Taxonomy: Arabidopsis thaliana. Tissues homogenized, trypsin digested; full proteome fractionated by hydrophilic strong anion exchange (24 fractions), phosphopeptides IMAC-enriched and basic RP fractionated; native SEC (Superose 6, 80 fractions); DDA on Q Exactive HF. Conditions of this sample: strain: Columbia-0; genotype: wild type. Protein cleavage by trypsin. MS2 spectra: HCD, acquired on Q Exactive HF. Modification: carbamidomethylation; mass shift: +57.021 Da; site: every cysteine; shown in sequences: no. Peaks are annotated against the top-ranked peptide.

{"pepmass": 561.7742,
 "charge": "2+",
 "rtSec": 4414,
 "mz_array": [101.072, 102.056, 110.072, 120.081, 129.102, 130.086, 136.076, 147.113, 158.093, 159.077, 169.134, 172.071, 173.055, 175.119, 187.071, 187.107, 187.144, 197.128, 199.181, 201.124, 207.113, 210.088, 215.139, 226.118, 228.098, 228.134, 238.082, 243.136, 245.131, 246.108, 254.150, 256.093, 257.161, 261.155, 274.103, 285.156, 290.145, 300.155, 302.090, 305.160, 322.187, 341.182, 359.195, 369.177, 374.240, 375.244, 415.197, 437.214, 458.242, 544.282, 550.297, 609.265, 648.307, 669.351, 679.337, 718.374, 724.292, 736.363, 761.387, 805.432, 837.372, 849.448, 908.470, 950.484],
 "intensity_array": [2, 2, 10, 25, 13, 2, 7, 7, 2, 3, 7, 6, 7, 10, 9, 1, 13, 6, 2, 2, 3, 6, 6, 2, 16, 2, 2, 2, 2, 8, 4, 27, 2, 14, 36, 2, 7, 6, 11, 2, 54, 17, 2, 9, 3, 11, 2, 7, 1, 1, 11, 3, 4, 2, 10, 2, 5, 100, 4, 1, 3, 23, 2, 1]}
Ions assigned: 102.06 (imm E); 120.08 (imm F); 158.09 (y1-17); 159.08 (internal GT); 173.06 (b2); 175.12 (y1); 187.07 (internal GE); 187.14 (internal TI-28); 197.13 (internal TI-18); 215.14 (internal TI); 243.14 (internal EL); 246.11 (a3); 256.09 (b3-18); 274.10 (b3); 300.16 (internal IGE); 305.16 (y2-17); 322.19 (y2); 369.18 (b4-18); 437.21 (y3); 550.30 (y4); 679.34 (y5); 736.36 (y6); 849.45 (y7); 950.48 (y8)
Best match: DGTIGELDFR (99%)
Modifications: none
Elemental formula: C48H75N13O18
Share of listed intensity explained: 66%
Cleavages seen: 8 of 9
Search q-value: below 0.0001
Measured neutral mass: 1121.534 Da
Order not fixed by the main ion series: D1-G2